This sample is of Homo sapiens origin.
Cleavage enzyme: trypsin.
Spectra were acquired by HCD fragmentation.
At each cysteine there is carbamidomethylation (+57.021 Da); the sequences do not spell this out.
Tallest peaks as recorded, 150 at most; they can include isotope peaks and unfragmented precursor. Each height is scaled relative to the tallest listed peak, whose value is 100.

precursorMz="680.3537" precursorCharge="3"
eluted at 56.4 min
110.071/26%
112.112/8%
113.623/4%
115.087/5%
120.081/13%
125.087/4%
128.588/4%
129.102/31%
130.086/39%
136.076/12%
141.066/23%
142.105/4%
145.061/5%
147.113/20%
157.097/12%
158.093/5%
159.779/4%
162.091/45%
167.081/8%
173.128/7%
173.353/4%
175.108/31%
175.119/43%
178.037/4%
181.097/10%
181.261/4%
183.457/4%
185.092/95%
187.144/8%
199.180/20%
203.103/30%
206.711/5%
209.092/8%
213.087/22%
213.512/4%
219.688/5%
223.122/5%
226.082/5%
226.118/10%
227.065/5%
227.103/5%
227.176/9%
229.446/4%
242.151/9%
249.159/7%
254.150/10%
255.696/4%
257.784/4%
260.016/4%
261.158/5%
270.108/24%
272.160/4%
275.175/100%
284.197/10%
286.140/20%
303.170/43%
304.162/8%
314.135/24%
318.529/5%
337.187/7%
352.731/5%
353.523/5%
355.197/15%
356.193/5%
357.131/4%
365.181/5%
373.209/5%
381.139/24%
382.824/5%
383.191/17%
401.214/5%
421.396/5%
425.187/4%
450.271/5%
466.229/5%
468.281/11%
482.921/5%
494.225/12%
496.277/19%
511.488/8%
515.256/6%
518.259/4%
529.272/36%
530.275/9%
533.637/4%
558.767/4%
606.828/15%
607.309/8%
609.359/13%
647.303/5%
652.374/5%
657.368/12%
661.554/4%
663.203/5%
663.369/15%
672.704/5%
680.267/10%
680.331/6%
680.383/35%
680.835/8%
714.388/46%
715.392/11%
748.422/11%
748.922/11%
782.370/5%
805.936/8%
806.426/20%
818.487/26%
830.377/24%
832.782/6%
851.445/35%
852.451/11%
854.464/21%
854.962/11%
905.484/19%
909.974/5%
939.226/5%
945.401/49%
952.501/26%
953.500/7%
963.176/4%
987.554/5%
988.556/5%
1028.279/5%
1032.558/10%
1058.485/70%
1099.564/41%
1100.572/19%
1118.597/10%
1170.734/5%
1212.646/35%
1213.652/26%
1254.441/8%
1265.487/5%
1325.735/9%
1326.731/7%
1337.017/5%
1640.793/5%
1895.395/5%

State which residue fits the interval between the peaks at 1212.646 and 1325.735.
The peaks are 113.089 apart, matching leucine or isoleucine (L/I) with residue mass 113.084.

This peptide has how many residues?
A total of 18 residues.

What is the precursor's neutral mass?
Subtract 1.00728 from the m/z and multiply the result by 3: 2038.039 Da.

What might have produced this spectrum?
TTEPN(deam)GLILFTHGKPQER, probability 0.99

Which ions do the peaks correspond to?
mz,ion
175.12,y1
304.16,y2
529.27,y4
657.37,y5
714.39,y6
851.45,y7
952.50,y8
1099.56,y9
1212.65,y10
606.83,y10^2
1325.74,y11
663.37,y11^2
748.42,y13^2
805.94,y14^2
854.46,y15^2
203.10,b2
158.09,y1-17
909.97,y16-18^2
185.09,b2-18
314.14,b3-18
175.11,a2
270.11,int. PN(deam)G
284.20,int. GLI
286.14,int. N(deam)GL
383.19,int. PN(deam)GL
496.28,int. PN(deam)GLI
609.36,int. PN(deam)GLIL
110.07,imm. H
120.08,imm. F
530.28,y4 iso1
715.39,y6 iso1
748.92,y13^2 iso1
852.45,y7 iso1
854.96,y15^2 iso1
953.50,y8 iso1
1100.57,y9 iso1
1213.65,y10 iso1
1326.73,y11 iso1

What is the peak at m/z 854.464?
The signal at m/z 854.464 corresponds to y15^2, namely the last 15 residues (PNGLILFTHGKPQER), charge 2+.